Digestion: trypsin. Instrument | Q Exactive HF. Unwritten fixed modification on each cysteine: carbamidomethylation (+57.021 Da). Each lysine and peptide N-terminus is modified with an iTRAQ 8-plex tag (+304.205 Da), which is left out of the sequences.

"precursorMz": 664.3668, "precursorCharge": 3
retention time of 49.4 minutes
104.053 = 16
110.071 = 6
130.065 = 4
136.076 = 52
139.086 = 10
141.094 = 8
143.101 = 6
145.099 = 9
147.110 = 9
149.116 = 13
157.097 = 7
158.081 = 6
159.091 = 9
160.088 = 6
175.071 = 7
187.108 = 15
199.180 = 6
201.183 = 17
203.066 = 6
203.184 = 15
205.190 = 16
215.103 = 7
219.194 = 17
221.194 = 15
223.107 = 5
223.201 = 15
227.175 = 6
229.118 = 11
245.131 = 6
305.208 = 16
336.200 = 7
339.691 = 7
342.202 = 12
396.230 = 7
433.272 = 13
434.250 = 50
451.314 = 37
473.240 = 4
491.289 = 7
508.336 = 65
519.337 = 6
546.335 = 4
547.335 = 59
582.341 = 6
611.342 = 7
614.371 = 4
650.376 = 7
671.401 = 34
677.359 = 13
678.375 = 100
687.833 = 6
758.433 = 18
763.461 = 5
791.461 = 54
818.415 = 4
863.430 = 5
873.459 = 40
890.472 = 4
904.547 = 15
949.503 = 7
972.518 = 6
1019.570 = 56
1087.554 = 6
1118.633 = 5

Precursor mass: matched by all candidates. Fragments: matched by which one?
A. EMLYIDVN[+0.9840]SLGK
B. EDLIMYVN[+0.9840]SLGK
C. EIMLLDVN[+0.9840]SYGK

C (EIMLLDVN[+0.9840]SYGK).

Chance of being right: 99%
Assigned peaks:
m/z 104.053: M immonium
m/z 136.076: Y immonium
m/z 175.071: internal N[+0.9840]S-CO
m/z 187.108: internal DV-CO
m/z 199.180: internal LL-CO
m/z 203.066: internal N[+0.9840]S
m/z 215.103: internal DV
m/z 227.175: internal LL
m/z 229.118: internal LD
m/z 245.131: internal IM
m/z 336.200: y3(2+)
m/z 342.202: internal LLD
m/z 434.250: b1
m/z 451.314: y1
m/z 473.240: internal MLLD
m/z 508.336: y2
m/z 519.337: a2
m/z 547.335: b2
m/z 650.376: a3
m/z 671.401: y3
m/z 678.375: b3
m/z 758.433: y4
m/z 763.461: a4
m/z 791.461: b4
m/z 873.459: y5
m/z 904.547: b5
m/z 972.518: y6
m/z 1019.570: b6
m/z 1087.554: y7
m/z 1118.633: b7